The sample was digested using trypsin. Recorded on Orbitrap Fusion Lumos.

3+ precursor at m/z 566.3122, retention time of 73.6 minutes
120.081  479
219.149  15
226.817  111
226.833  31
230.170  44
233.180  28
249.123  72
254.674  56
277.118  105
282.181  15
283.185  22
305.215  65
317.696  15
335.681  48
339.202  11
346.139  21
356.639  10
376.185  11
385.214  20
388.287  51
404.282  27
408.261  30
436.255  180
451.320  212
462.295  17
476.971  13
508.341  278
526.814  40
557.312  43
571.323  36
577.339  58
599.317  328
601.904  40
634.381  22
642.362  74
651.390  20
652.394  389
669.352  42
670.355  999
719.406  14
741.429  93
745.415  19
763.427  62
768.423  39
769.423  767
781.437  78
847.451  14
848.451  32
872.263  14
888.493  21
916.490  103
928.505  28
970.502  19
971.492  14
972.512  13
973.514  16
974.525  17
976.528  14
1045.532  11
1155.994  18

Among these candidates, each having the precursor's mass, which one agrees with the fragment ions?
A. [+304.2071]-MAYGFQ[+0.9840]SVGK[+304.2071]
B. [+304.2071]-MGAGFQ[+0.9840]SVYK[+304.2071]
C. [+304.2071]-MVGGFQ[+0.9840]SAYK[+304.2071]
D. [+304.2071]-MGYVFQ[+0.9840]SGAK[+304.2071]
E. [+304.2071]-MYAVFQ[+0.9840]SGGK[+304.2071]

(E)
Count the b and y ions that match: 5 for A, 2 for B, 2 for C, 2 for D and 13 for E.

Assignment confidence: 0.99
Fragment ions: 451.320 = y1 +K[+304.2071], 508.341 = y2 +G, 254.674 = y2^2, 283.185 = y3^2 +G, 652.394 = y4 +S, 781.437 = y5 +Q[+0.9840], 928.505 = y6 +F, 436.255 = b1 +[+304.2071]-M, 599.317 = b2 +Y, 670.355 = b3 +A, 769.423 = b4 +V, 916.490 = b5 +F, 1045.532 = b6 +Q[+0.9840], 634.381 = y4-H2O, 317.696 = y4-H2O^2, 763.427 = y5-H2O, 408.261 = a1, 571.323 = a2, 642.362 = a3, 741.429 = a4, 888.493 = a5, 249.123 = int. FQ[+0.9840]-CO, 277.118 = int. FQ[+0.9840], 376.185 = int. VFQ[+0.9840], 120.081 = Imm-F, 305.215 = cleaved tag